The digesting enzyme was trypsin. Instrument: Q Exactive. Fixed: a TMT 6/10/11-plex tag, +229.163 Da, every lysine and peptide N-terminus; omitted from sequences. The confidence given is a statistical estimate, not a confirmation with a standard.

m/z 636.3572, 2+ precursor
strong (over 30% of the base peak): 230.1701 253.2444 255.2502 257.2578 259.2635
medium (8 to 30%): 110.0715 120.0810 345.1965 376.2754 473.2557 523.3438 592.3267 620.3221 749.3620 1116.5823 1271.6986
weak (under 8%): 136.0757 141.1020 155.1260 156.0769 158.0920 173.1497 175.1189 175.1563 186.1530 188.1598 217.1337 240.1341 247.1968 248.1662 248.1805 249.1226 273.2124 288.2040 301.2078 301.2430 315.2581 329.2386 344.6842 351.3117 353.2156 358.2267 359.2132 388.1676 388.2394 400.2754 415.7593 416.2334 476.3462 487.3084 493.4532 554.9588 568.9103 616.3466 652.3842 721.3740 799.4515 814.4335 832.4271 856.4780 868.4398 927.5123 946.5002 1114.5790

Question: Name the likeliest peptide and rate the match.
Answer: {"DAGFEFK": 0.99}

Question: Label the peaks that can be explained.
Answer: 230.1701 is tag ion | 376.2754 is y1 | 345.1965 is b1 | 1271.6986 is precursor | 473.2557 is b3 | 749.3620 is b5 | 592.3267 is a4 | 523.3438 is y2 | 120.0810 is imm(F) | 620.3221 is b4 | 927.5123 is y6 | 388.2394 is a2 | 416.2334 is b2 | 799.4515 is y4 | 652.3842 is y3 | 721.3740 is a5 | 856.4780 is y5

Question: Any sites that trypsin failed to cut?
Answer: There are none.

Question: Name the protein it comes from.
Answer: NAD-dependent epimerase/dehydratase domain-containing protein (KIW84_033837, A0A9D4XXX5, Pisum sativum), residues 327 to 333 (other genes whose proteins hold it: 1).

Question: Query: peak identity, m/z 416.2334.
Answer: Peak at m/z 416.2334, assigned b2: the first 2 residues (DA), charge 1+.

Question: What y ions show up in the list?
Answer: y1, y2, y3, y4, y5 and y6.